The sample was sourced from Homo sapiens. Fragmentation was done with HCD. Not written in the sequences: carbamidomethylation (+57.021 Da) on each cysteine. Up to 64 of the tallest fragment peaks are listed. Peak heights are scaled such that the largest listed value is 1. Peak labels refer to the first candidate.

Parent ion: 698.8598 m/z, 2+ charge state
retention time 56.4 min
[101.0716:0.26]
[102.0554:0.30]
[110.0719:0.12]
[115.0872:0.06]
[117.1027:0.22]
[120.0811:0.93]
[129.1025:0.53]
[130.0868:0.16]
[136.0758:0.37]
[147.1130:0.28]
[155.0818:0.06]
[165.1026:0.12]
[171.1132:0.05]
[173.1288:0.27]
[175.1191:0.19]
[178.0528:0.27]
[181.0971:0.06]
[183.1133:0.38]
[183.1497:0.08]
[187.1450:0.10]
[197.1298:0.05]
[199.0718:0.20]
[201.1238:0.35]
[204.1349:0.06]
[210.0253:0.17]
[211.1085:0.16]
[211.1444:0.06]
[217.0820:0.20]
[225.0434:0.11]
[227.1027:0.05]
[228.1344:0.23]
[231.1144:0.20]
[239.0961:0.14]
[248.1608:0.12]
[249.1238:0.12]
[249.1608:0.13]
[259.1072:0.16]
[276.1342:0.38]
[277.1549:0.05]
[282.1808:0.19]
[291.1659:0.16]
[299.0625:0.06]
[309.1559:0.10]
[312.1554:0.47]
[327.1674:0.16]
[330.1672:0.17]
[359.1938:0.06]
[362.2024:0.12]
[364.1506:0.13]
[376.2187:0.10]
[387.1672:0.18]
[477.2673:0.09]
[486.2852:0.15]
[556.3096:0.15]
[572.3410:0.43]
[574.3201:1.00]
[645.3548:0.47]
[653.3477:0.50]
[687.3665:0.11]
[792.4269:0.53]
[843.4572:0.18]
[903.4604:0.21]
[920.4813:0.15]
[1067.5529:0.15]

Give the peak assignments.
mz,ion
147.11,y1 +K
248.16,y2 +T
376.22,y3 +Q
477.27,y4 +T
574.32,y5 +P
645.35,y6 +A
792.43,y7 +F
920.48,y8 +Q
1067.55,y9 +F
201.12,b2 +LS
330.17,b3 +E
129.10,y1-H2O
130.09,y1-NH3
359.19,y3-NH3
556.31,y5-H2O
903.46,y8-NH3
183.11,b2-H2O
312.16,b3-H2O
173.13,a2
199.07,int(SE-H2O)
217.08,int(SE)
276.13,int(FQ)
309.16,int(PTQ-H2O)
327.17,int(PTQ)
364.15,int(SEF)
101.07,Imm-Q
102.06,Imm-E
120.08,Imm-F

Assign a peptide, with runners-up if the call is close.
LSEFQFAPTQTK [0.99]

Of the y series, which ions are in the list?
y1, y2, y3, y4, y5, y6, y7, y8 and y9.